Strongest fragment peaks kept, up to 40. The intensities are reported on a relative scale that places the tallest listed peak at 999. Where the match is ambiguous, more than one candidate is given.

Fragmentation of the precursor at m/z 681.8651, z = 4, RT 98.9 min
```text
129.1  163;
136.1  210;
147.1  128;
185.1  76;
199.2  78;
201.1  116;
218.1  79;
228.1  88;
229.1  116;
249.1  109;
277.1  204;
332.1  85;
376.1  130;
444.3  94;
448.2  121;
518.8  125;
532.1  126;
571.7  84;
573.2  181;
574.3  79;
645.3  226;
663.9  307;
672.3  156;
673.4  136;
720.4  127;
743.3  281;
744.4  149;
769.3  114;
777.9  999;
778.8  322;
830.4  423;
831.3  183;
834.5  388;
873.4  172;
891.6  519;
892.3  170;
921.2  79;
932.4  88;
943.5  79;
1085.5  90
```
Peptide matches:
- IGYFSQHHIDQLDLNISAVELLAK [confident, 99%]
Formula: C124H194N32O37; Calculated monoisotopic mass: 2723.4283 Da; Share of listed intensity explained: 62%; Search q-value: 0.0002; Neutral mass: 2723.431 Da; Order not shown by the fragments: I1-Q11
Peak labels: 777.9 is b13^2; 891.6 is b15^2; 830.4 is y8; 834.5 is b14^2; 663.9 is b11^2; 743.3 is y7; 136.1 is Imm-Y; 831.3 is y8 iso1; 573.2 is y5; 672.3 is y6; 744.4 is y7 iso1; 147.1 is y1; 720.4 is b12^2; 518.8 is b13^3; 769.3 is b13-NH3^2 or b13-H2O^2; 444.3 is y4; 943.5 is y9; 574.3 is y5 iso1; 218.1 is y2

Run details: Source species: Xenopus laevis. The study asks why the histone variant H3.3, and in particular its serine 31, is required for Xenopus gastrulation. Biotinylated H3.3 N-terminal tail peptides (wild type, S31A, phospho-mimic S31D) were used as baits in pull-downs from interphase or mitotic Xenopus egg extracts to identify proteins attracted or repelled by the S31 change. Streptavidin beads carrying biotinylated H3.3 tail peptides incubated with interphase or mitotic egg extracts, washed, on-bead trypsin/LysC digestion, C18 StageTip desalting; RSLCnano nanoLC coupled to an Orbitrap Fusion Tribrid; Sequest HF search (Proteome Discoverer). Recorded for this sample: material: egg extract; extract: biotinylated H3.3 N-terminal tail peptide pull-down, streptavidin beads. Protein cleavage by trypsin. Frag. method: HCD. The fragment scans are low resolution (about ±0.5 m/z).